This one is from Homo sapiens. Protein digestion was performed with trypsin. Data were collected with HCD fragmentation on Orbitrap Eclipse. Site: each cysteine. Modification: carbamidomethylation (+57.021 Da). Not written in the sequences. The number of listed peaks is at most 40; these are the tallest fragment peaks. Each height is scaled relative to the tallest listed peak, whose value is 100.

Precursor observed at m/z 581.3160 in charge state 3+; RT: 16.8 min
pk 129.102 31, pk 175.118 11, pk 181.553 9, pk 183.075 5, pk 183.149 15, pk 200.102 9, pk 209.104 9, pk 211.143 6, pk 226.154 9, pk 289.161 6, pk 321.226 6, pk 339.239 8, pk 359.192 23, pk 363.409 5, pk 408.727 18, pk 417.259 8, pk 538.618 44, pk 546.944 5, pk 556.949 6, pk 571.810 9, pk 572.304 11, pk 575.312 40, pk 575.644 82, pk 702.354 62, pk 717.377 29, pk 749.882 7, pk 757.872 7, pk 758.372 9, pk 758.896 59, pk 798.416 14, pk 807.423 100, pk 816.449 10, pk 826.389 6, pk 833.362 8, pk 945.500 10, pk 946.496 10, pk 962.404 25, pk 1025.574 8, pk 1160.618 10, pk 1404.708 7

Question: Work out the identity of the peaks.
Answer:
807.42 → y14^2
575.64 → precursor-17^3
702.35 → y12^2
758.90 → y13^2
538.62 → y14^3
575.31 → precursor-18^3
717.38 → y5
359.19 → y5^2
408.73 → y6^2
183.15 → int. PI-28
798.42 → y14-18^2
175.12 → y1
572.30 → y9-17^2
816.45 → y6
946.50 → y7 isotope
945.50 → y7
1160.62 → y9
226.15 → b2
571.81 → y9-18^2
1025.57 → b10
417.26 → y3
339.24 → b3
749.88 → y13-18^2
289.16 → y2
211.14 → int. PI
321.23 → b3-18

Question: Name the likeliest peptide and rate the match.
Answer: KPIGADSKEVHYKNR
Confidence in the match: near certain